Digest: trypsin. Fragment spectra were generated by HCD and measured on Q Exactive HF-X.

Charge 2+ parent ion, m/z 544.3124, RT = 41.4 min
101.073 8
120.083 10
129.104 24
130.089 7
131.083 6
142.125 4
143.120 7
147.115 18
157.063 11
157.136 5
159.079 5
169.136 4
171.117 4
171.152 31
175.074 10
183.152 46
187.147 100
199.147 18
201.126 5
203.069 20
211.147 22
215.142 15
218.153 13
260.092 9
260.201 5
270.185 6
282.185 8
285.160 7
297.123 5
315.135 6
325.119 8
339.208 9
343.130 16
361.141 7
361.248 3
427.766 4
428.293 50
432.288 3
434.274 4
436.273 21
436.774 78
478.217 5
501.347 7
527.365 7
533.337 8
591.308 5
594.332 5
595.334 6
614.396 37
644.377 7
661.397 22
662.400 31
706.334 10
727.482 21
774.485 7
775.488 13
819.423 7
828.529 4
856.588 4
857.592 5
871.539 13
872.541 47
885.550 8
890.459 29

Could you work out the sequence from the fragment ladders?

The precursor's neutral mass is 1086.610 Da, given m/z 544.3124 and charge 2+.

y ions: C-terminus first, starting mass water plus a proton (19.018):
y1 147.115: +128.097 = K
y2 218.153: +71.038 = A
y4 428.293: +210.140 = a gap (could be L/I + P, in either order)
y5 527.365: +99.072 = V
y6 614.396: +87.031 = S
y7 727.482: +113.086 = L/I
y8 828.529: +101.047 = T
y9 885.550: +57.021 = G
Final y -> MH+: 202.07 = a gap (could be A + M, or D + S, in either order)

b-ion series, N-terminus onward, starting at 1.007 (a proton):
b2 203.069: +202.062 = a gap (could be A + M, or D + S, in either order)
b3 260.092: +57.023 = G
b4 361.141: +101.049 = T

Partial sequence: [202.062 Da]GTLSV[210.140 Da]AK. Each L may be isoleucine.

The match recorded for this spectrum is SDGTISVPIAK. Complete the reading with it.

The gap of 202.062 is SD, calculated 202.059.
The gap of 210.140 is PI, calculated 210.137.
Its calculated mass is 1086.592 Da, and the precursor gives 1086.610.

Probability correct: 0.99
Annotated peaks:
y1-H2O: 129.104
y1-NH3: 130.089
y1: 147.115
a2: 175.074
y2-NH3: 201.126
b2: 203.069
y2: 218.153
b3: 260.092
int PIA: 282.185
b4-H2O: 343.130
b4: 361.141
y4: 428.293
y9-H2O(2+): 434.274
y5: 527.365
y6: 614.396
y7: 727.482
y8: 828.529
y9: 885.550
Further peaks fit a co-eluting peptide: TIPIQTATIK [z=2] - b2 215.142, y2 260.201, y3 361.248, y4 432.288, y5 533.337, y6 661.397, y7 774.485, y8 871.539